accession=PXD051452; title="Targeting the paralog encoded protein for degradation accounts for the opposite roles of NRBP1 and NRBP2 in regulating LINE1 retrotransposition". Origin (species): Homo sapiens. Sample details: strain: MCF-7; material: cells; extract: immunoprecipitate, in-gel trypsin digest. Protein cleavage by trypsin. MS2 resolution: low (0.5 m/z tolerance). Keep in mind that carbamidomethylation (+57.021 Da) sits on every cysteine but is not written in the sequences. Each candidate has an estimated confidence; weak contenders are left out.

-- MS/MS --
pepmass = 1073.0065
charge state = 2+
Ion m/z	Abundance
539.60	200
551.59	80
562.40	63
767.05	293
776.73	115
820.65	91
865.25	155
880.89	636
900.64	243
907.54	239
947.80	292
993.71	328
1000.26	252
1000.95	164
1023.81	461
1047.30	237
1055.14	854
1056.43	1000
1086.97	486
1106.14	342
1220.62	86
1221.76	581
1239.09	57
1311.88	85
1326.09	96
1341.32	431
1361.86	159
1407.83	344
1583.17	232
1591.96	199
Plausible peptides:
1) EQAPKPSEQKDSEQGSGQSK: fairly confident, 90%
Formula: C86H141N27O37; Calculated monoisotopic mass: 2143.9982 Da; Error: +0.1 ppm; Matched intensity: 26%; Bond coverage: 6 of 19; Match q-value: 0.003; Protein: Protein PRRC2B (PRRC2B, Q5JSZ5); Position in protein: 1716-1735; Organism: Homo sapiens; Neutral mass: 2143.998 Da; Residues the ladder does not order: E1-K5, P6-S7, E8-K10, E13-Q14, G15-K20
What each peak is:
b10^2 562.40
y8 820.65
y9 907.54
b18-18^2 947.80
b11-18 1220.62
b11-17 1221.76
b11 1239.09
b12 1326.09
y13 1407.83
b14 1583.17
y15 1591.96